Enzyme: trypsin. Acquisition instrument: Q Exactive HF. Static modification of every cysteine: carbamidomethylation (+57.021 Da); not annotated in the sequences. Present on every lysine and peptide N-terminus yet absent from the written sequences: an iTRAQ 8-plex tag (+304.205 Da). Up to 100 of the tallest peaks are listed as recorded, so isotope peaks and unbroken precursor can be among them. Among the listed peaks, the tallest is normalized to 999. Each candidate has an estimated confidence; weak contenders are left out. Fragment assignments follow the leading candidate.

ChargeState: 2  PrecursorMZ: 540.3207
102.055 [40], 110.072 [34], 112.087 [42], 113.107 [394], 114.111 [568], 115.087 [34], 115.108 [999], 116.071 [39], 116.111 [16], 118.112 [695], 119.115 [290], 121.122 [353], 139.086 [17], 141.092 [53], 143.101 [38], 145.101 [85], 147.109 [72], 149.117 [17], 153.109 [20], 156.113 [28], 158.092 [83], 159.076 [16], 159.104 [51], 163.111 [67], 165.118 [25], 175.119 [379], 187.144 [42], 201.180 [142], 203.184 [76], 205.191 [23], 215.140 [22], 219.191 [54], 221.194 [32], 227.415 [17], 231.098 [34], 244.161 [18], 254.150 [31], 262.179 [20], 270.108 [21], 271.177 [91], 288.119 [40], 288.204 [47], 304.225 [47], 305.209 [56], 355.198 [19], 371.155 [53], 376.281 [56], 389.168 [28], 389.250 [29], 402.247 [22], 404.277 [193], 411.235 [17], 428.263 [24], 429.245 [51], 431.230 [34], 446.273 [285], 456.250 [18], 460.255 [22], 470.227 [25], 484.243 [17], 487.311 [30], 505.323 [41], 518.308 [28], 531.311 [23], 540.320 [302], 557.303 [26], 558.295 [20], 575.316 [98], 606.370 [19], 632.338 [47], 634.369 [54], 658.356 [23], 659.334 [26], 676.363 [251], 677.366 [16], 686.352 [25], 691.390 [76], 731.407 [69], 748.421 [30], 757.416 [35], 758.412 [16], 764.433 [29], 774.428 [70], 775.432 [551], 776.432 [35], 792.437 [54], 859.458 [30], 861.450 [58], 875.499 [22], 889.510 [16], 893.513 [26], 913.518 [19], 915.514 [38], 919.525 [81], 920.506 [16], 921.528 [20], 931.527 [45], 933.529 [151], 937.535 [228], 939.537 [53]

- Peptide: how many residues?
  Length: 7 residues.

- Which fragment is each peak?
  y(1)+ 175.119; y(2)+ 288.204; y(3)+ 389.250; y(4)+ 446.273; y(5)+ 575.316; y(6)+ 676.363; b(1)+ 404.277; b(2)+ 505.323; b(3)+ 634.369; b(4)+ 691.390; b(5)+ 792.437; y(1)-NH3+ 158.092; y(2)-NH3+ 271.177; y(4)-H2O+ 428.263; y(4)-NH3+ 429.245; y(5)-H2O+ 557.303; y(5)-NH3+ 558.295; y(6)-H2O+ 658.356; y(6)-NH3+ 659.334; b(2)-H2O+ 487.311; b(5)-H2O+ 774.428; a(1)+ 376.281; a(3)+ 606.370; precursor-H2O++ 531.311; precursor++ 540.320; internal-TEG-H2O 270.108; internal-TEG 288.119; internal-TEGT 389.168; E immonium 102.055; R-NH3 immonium 112.087; reporter 113.107; reporter 114.111; reporter 115.108; reporter 116.111; reporter 118.112; reporter 119.115; reporter 121.122; y(6)+ isotope 677.366

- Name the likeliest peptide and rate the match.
  VTEGTIR
Match confidence: 99%